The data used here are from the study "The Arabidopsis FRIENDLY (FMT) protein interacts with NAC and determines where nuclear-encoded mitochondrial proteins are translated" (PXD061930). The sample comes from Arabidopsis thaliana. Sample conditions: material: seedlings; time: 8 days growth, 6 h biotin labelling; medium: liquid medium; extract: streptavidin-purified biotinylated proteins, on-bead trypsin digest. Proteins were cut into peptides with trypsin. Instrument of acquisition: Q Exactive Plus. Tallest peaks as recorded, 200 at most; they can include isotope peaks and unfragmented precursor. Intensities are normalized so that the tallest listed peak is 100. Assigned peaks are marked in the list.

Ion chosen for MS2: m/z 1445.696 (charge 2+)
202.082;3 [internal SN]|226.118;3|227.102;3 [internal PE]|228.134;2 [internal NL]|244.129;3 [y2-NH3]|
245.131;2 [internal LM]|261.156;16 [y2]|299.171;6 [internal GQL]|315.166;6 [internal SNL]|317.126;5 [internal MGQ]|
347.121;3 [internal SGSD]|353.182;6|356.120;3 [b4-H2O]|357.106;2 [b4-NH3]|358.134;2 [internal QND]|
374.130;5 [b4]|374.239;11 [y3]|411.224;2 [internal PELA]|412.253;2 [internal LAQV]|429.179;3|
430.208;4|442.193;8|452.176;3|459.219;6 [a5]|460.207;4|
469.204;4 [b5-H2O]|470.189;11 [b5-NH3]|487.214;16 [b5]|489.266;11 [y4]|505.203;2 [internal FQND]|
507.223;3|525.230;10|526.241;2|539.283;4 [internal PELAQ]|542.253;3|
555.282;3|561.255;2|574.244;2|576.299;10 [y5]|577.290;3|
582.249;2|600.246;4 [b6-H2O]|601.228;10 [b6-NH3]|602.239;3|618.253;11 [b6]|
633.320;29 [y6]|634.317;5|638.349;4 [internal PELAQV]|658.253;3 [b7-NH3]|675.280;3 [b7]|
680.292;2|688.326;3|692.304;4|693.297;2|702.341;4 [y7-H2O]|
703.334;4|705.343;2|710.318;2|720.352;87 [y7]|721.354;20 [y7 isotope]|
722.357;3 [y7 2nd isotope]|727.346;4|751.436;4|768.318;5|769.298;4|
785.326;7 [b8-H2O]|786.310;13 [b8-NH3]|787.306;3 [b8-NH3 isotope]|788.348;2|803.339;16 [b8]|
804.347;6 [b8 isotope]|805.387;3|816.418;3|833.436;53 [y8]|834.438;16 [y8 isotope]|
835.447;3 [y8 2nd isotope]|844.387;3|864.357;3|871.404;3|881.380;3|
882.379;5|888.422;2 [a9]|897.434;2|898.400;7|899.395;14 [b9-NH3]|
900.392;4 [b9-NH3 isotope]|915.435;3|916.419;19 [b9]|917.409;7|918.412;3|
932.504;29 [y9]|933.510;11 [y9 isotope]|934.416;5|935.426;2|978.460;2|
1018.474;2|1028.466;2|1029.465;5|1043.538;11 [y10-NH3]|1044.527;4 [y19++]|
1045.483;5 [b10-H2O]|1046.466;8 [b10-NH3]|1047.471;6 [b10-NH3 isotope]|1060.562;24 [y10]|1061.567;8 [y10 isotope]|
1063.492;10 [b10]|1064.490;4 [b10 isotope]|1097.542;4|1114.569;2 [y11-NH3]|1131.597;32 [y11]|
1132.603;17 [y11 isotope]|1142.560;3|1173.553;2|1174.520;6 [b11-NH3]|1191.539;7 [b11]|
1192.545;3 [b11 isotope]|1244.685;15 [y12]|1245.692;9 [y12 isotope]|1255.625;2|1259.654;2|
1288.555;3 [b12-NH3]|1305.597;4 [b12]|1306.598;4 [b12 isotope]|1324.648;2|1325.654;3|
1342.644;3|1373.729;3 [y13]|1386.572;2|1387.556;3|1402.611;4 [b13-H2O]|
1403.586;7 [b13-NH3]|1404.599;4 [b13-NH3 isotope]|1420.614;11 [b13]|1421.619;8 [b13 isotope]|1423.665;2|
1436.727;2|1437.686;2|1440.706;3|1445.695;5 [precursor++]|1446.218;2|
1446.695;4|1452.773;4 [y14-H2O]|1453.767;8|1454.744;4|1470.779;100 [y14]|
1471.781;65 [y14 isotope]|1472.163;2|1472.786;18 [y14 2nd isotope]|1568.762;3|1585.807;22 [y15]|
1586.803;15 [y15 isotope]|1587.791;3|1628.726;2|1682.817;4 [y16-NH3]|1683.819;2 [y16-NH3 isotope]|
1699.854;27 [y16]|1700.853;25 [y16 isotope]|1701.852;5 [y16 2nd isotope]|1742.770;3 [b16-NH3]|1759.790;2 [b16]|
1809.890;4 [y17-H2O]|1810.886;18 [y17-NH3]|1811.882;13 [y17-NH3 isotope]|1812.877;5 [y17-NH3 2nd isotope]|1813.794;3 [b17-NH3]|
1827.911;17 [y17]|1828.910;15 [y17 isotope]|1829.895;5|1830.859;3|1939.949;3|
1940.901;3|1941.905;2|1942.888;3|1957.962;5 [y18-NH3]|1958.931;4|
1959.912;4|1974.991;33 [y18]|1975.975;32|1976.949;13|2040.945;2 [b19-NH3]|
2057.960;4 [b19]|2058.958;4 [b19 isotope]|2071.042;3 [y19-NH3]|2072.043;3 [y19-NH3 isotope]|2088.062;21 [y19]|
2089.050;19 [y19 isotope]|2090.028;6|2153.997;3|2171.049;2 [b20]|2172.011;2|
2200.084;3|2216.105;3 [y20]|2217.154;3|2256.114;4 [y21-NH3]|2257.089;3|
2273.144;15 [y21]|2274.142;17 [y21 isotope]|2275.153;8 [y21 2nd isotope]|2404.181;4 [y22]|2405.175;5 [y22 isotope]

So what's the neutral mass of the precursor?
2889.377 Da, where the mass equals 2 times (m/z − 1.00728).

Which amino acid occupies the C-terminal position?
K, lysine.

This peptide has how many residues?
27 amino acid residues.

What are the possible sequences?
1. GDSNLMGQLFQNDPELAQVISGSDLNK: 99%

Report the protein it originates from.
Protein DNA-DAMAGE INDUCIBLE 1 (DDI1, Q1EBV4), residues 107 to 133; it is shared, with other genes numbering 1.

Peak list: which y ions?
y2, y3, y4, y5, y6, y7, y8, y9, y10, y11, y12, y13, y14, y15, y16, y17, y18, y19, y20, y21 and y22.

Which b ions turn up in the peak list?
b4, b5, b6, b7, b8, b9, b10, b11, b12, b13, b16, b19 and b20.

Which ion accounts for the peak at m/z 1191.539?
Peak at m/z 1191.539, assigned b11: the first 11 residues (GDSNLMGQLFQ), charge 1+.